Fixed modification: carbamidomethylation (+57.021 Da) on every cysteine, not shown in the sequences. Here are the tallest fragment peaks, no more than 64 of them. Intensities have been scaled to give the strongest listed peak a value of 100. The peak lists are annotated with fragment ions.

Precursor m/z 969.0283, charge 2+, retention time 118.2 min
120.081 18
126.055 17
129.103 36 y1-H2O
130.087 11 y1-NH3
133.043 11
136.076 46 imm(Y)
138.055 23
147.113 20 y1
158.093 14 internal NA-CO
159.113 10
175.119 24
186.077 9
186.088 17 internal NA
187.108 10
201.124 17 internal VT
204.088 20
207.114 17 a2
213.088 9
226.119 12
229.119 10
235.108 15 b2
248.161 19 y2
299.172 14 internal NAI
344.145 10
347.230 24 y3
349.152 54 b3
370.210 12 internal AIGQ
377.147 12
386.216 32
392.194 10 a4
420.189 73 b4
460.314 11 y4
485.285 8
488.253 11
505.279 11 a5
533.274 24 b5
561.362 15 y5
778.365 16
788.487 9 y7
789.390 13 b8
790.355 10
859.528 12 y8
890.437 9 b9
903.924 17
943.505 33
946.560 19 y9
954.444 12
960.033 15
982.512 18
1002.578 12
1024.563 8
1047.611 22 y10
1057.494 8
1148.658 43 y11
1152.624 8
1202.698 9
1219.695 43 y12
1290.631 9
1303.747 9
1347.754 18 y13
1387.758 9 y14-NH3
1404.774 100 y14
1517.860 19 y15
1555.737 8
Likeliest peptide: AYNAIGQATTSANLTIVTK
Confidence in the match: high
PTMs: none; Molecular formula: C84H141N23O29; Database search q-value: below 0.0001; Neutral mass: 1936.042 Da

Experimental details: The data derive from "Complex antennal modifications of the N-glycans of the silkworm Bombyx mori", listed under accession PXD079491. The origin of the sample is Bombyx mori. The study characterises the N-glycome and N-glycoproteome of the silkworm Bombyx mori larvae and pupae, including virus-susceptible and virus-resistant strains, and finds glucuronylated and phosphorylcholine-modified glycans. The deposited run is a HILIC-enriched tryptic glycopeptide sample used to identify which proteins carry these glycans. Sample conditions: extract: HILIC glycopeptide enrichment, trypsin in-solution digest. The proteins had been digested by trypsin. Fragment spectra were generated by HCD and measured on Q Exactive HF.